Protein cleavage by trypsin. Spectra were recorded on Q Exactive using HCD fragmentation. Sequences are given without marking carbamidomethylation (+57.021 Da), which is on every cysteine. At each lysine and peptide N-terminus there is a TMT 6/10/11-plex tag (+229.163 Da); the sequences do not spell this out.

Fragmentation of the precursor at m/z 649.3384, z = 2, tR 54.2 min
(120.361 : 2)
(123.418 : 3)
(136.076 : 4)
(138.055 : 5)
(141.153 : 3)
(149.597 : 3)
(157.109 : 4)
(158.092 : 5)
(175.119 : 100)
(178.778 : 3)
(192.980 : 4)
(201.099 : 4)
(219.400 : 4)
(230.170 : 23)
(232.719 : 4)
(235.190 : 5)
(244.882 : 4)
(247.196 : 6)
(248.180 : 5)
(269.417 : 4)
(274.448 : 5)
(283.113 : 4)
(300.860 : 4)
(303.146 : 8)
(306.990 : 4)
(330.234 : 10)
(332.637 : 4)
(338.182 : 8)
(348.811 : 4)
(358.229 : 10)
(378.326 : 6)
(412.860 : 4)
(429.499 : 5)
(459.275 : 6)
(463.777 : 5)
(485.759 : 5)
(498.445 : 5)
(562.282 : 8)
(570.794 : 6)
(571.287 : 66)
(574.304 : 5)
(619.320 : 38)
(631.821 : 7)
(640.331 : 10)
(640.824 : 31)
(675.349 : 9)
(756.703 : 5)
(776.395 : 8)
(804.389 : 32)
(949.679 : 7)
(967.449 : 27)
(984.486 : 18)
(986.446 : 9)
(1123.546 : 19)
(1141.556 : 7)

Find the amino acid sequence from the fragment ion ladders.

The neutral mass calculated from the precursor m/z 649.3384 and charge 2+ is 1296.662 Da.

b ladder from the N-terminus, baseline proton = 1.007:
b1 358.229: +357.222 = Q with the terminal +229.16
b3 574.304: +216.075 = tentatively D + T, or E + S, order unknown
b4 675.349: +101.045 = T
b5 804.389: +129.040 = E
b6 967.449: +163.060 = Y
b7 1123.546: +156.097 = R
Going from the last b ion to the whole peptide (MH+ minus water): 156.11 = R

What the steps support is Q[216.075 Da]TEYRR; they leave the rest open.

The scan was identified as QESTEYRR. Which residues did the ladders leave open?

Gap 216.075 -> ES (216.075)
Whole peptide: calculated 1296.663 Da, measured 1296.662.

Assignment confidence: fairly high, 90%
Fragment matches: 136.076 [immonium Y], 157.109 [y1-H2O], 158.092 [y1-NH3], 175.119 [y1], 230.170 [intact tag], 330.234 [a1], 358.229 [b1], 459.275 [a2], 562.282 [b7²⁺], 574.304 [b3], 640.331 [p-H2O²⁺], 640.824 [p-NH3²⁺], 675.349 [b4], 776.395 [a5], 804.389 [b5], 967.449 [b6], 1123.546 [b7]